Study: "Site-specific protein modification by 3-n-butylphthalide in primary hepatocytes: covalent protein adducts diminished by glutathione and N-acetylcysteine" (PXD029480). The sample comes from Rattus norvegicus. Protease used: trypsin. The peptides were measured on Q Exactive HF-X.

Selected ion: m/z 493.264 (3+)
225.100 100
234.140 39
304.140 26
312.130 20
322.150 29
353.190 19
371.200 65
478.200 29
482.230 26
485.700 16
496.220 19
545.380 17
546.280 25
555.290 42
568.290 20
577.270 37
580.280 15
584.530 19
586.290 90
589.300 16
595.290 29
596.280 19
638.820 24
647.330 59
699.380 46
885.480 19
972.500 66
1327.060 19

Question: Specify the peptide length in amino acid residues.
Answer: 14 residues long.

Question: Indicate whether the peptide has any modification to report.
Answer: No reportable modification.

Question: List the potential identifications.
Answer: ALPSHSSVISQHSK (prob. 99%)

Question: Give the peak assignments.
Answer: 225.100: internal SH; 304.140: internal PSH-H2O; 312.130: internal SHS; 322.150: internal PSH; 353.190: y_3-H2O; 371.200: y_3; 482.230: y_4-NH3; 546.280: y_10-H2O 2+; 555.290: y_10 2+; 568.290: y_5-H2O; 586.290: y_5; 638.820: y_12-NH3 2+; 647.330: y_12 2+; 699.380: y_6; 885.480: y_8; 972.500: y_9

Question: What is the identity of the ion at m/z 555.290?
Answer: The m/z 555.290 peak is y_10 2+, meaning the last 10 residues (HSSVISQHSK), charge 2+.